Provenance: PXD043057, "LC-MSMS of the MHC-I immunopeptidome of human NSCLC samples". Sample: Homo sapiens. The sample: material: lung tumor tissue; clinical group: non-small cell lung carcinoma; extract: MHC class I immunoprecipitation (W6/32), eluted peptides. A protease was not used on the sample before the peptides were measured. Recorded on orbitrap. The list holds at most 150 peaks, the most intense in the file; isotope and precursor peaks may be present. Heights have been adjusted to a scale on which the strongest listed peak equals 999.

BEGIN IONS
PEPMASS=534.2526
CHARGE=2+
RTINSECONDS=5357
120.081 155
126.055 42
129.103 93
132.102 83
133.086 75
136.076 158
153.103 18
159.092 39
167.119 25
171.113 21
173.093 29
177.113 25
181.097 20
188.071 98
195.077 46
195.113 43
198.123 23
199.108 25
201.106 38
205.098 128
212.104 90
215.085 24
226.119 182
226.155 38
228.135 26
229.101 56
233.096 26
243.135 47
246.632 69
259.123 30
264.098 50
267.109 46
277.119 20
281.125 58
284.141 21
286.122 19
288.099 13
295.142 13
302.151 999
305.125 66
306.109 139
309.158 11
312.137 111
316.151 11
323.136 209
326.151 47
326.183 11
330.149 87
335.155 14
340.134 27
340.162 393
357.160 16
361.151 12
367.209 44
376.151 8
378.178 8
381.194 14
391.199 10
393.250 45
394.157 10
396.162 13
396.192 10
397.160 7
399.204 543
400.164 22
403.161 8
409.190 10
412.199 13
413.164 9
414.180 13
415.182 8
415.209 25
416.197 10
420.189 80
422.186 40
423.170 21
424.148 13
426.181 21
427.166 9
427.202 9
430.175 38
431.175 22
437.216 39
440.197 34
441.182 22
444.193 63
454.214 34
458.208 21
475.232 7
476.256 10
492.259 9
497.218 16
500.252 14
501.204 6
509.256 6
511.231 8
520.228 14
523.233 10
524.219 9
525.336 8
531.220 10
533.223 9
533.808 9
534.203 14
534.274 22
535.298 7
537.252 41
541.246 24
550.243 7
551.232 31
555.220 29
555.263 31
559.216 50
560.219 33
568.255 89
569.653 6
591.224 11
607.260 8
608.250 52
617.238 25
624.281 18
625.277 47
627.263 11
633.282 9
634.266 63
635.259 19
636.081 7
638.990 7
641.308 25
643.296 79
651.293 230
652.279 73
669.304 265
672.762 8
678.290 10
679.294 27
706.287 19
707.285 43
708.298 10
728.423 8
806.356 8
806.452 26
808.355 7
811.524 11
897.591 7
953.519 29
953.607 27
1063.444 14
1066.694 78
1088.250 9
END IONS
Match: NPQPMTPPW (prob. 0.99)
Formula: C49H70N12O13S; Theoretical neutral mass: 1066.4906 Da; Error: +0.0 ppm; Matched intensity: 57%; Cleavages seen: 7 of 8
Fragment ions: y2 302.151; y3 399.204; b3 340.162; b6 669.304; b6-H2O 651.293; b3-NH3 323.136; int PQ 226.119; y1 205.098; int PMT-H2O 312.137; b2 212.104; b5 568.255; int PMT 330.149; b4-NH3 420.189; b6-NH3 652.279; int PM 229.101; b2-NH3 195.077; int PP 195.113; b4 437.216; immonium W 159.092; int PM-CO 201.106; int PQPM 454.214; b5-NH3 551.232; int PQPMT 555.263; int MT 233.096; int PP-CO 167.119; int TP 199.108; a6 641.308; int MT-H2O 215.085; int PQ-CO 198.123; y2-H2O 284.141; int TP-CO 171.113; int QPMT 458.208; int TP-H2O 181.097; int QPM 357.160; y3-H2O 381.194; y4 500.252; int PMTP 427.202; b5-H2O 550.243